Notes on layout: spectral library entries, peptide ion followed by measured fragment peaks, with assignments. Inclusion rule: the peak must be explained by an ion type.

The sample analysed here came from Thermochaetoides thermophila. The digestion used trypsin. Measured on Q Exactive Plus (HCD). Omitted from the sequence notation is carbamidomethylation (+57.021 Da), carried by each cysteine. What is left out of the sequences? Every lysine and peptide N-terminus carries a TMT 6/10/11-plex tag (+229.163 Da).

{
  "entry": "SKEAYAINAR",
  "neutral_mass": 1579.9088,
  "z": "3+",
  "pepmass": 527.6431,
  "productMz": [112.0869,136.0756,158.0925,175.1189,229.1292,230.1702,246.1559,317.2016,337.7335,343.1722,360.1992,402.2549,437.7732,473.2820,519.3054,521.6411,544.3203,554.8237,611.3662,632.8655,668.3881,703.9034,707.3842,778.4200,907.4608,1108.6453],
  "I": [5,5,13,46,8,34,4,4,4,11,5,34,30,7,58,19,16,100,43,12,56,22,18,22,13,6],
  "label": ["imm(R-NH3)","imm(Y)","y1-NH3","y1","y2-NH3","intact tag","y2","b1","b2(2+)","y3-NH3","y3","b3(2+)","b4(2+)","y4","b5(2+)","precursor-H2O(3+)","y5","b6(2+)","b7(2+)","y9(2+)","b8(2+)","b9(2+)","y6","y7","y8","b6"]
}
Probability: 99%

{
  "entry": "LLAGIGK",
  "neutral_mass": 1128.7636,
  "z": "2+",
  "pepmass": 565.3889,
  "productMz": [228.1337,230.1697,315.2585,343.2533,376.2747,428.3423,433.2961,456.3375,527.3743,546.3846,584.3950,603.4017,669.4824,674.4389,697.4802,754.5016,787.5229],
  "I": [22,100,33,78,38,9,63,54,38,13,26,61,7,74,29,6,84],
  "label": ["internal-GIG","intact tag","a1","b1","y1","a2","y2","b2","b3","y3","b4","y4","a5","y5","b5","b6","y6"]
}
Probability: 99%

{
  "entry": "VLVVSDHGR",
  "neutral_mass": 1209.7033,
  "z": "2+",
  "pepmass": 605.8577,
  "productMz": [110.0709,157.1079,175.1186,230.1697,232.1400,312.2272,369.1987,596.8576,597.3506,652.3140,751.3839,842.5173,979.5727],
  "I": [13,5,27,62,4,5,100,14,17,7,7,52,5],
  "label": ["imm(H)","y1-H2O","y1","intact tag","y2","internal-LVV","y3","precursor-H2O(2+)","precursor-NH3(2+)","y6-H2O","y7-H2O","b6","b7"]
}
Probability: 90%

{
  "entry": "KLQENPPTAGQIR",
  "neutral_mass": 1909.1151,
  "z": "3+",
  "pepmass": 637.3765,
  "productMz": [175.1189,230.1701,294.2173,350.7593,371.7137,414.7886,420.2399,473.2836,479.3102,527.8184,536.3317,544.3199,584.8577,587.4297,631.3743,631.7047,645.3676,683.9071,710.9185,742.4209,747.9367,811.9667,822.4493,828.5670,839.4731,953.5151,957.6144,1043.6567,1071.6570,1082.5562,1210.6177,1323.7074],
  "I": [21,30,13,11,11,32,34,7,47,16,100,8,18,9,13,70,13,9,5,65,11,19,11,7,91,31,11,6,35,14,6,7],
  "label": ["y1","intact tag","b1(2+)","b2(2+)","y7(2+)","b3(2+)","y8(2+)","y4","b4(2+)","b5-NH3(2+)","b5(2+)","y5","b6(2+)","b1","precursor-H2O(3+)","precursor-NH3(3+)","y6","b8(2+)","b9-NH3(2+)","y7","b10(2+)","b11(2+)","y8-NH3","b3","y8","y9","b4","a5","b5","y10","y11","y12"]
}
Probability: 99%

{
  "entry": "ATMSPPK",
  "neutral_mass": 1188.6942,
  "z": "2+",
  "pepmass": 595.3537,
  "productMz": [230.1698,273.2119,301.2067,374.2597,376.2751,402.2535,473.3266,505.2982,515.2856,533.2949,552.3701,570.3804,586.3492,592.3320,602.3150,620.3265,639.3973,657.4117,788.4531,889.5001],
  "I": [48,14,32,4,26,26,22,8,3,37,4,100,18,17,10,74,2,36,16,38],
  "label": ["intact tag","a1","b1","a2","y1","b2","y2","a3","b3-H2O","b3","y3-H2O","y3","precursor-H2O(2+)","a4","b4-H2O","b4","y4-H2O","y4","y5","y6"]
}
Probability: 99%